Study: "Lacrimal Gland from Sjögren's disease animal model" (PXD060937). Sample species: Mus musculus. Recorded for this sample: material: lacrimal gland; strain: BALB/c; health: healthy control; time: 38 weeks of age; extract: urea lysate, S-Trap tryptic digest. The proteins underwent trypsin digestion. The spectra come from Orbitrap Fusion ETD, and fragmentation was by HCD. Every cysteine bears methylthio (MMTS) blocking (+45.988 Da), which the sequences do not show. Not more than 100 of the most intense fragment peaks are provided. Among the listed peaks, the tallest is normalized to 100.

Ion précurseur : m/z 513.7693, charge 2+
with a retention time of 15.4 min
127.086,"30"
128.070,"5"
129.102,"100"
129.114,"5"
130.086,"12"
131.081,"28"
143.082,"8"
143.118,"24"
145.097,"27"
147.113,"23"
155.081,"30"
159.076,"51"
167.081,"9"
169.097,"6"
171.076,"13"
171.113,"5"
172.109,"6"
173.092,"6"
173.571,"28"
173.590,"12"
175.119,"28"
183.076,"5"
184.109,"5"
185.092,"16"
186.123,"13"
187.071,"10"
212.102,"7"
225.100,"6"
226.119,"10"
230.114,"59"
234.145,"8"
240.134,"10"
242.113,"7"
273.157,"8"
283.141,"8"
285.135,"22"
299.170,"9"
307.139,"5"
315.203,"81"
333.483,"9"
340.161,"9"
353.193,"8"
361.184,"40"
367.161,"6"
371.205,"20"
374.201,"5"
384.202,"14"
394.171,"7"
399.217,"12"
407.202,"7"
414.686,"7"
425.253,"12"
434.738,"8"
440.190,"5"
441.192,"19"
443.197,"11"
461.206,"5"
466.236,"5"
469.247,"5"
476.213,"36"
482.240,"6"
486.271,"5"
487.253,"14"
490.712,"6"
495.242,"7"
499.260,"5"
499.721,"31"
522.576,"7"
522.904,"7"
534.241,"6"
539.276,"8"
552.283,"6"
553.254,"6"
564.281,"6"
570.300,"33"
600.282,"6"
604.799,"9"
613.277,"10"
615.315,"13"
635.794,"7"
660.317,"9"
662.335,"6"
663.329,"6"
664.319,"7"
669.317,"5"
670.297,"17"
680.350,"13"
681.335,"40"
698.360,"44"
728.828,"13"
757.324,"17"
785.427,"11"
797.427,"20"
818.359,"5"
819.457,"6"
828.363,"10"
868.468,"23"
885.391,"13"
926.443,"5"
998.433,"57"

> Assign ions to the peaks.
ion	m/z
y1	147.11
y2	234.15
y3	371.21
y4	499.26
y5	570.30
y6	698.36
y7	797.43
y7²⁺	399.22
y8	868.47
y8²⁺	434.74
b2	159.08
b3	230.11
y1-H2O	129.10
y1-NH3	130.09
y3-H2O	353.19
y4-NH3	482.24
y5-H2O	552.28
y6-H2O	680.35
y6-NH3	681.34
b3-H2O	212.10
a2	131.08
AVQ internal	299.17

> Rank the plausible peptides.
SAAVQAQHSK
Conf.: 99%